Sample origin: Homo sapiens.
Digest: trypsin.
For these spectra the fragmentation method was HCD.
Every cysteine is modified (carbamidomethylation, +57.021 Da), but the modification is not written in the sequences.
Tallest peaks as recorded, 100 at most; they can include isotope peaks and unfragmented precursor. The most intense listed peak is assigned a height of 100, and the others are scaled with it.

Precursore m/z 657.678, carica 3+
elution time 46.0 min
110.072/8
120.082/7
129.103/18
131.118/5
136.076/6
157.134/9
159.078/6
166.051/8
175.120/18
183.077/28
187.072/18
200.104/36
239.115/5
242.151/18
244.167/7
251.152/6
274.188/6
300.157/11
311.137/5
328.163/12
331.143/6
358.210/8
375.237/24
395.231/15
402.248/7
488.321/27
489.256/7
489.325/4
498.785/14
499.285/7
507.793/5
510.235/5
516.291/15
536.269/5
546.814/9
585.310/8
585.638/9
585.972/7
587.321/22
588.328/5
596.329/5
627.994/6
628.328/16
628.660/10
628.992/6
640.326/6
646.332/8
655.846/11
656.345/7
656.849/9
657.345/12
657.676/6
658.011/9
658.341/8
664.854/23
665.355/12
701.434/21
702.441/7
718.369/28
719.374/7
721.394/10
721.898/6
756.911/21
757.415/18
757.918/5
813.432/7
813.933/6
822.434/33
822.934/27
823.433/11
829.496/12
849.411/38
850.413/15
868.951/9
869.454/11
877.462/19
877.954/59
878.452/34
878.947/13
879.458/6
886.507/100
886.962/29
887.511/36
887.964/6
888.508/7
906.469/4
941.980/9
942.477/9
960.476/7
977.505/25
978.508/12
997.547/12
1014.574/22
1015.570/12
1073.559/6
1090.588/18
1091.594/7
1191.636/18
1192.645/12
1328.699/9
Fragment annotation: 175.12 y1 +R | 402.25 y4 +GGI | 516.29 y5 +N | 718.37 y7 +MA | 849.41 y8 +M | 977.51 y9 +K | 489.26 y9 2+ | 1090.59 y10 +L | 1191.64 y11 +T | 1328.70 y12 +H | 664.85 y12 2+ | 721.39 y13 2+ +L | 756.91 y14 2+ +A | 822.43 y15 2+ +M | 200.10 b2 +AQ | 328.16 b3 +Q | 960.48 y9-NH3 | 1073.56 y10-NH3 | 655.85 y12-H2O 2+ | 813.43 y15-H2O 2+ | 877.46 y16-H2O 2+ | 877.95 y16-NH3 2+ | 941.98 y17-NH3 2+ | 183.08 b2-NH3 | 311.14 b3-NH3 | 657.68 prec 3+ | 239.12 internal-HT | 251.15 internal-LH | 331.14 internal-QMA | 110.07 imm. H | 656.35 y12-H2O 2+ isotope | 656.85 y12-H2O 2+ 2nd isotope | 657.35 y12-H2O 2+ 3rd isotope | 658.01 prec 3+ isotope | 658.34 prec 3+ 2nd isotope | 665.36 y12 2+ isotope | 719.37 y7 isotope | 721.90 y13 2+ isotope | 757.42 y14 2+ isotope | 757.92 y14 2+ 2nd isotope | 813.93 y15-H2O 2+ isotope | 822.93 y15 2+ isotope | 823.43 y15 2+ 2nd isotope | 850.41 y8 isotope | 878.45 y16-NH3 2+ isotope | 878.95 y16-NH3 2+ 2nd isotope | 942.48 y17-NH3 2+ isotope | 978.51 y9 isotope | 1091.59 y10 isotope | 1192.65 y11 isotope
Ranking: {"AQQMALHTLKMMANGGIR": "99%"}
Mods: none
Calculated monoisotopic mass: 1970.0012 Da
Share of listed intensity explained: 53%
Bonds covered: 13 of 17
Taxon: Homo sapiens
Probably mixed in: GELQGQNVLTVR (2+, m/z 657.37): 187.07 b2 | 274.19 y2 | 300.16 b3 | 375.24 y3 | 488.32 y4 | 701.43 y6 | 829.50 y7 | 1014.57 y9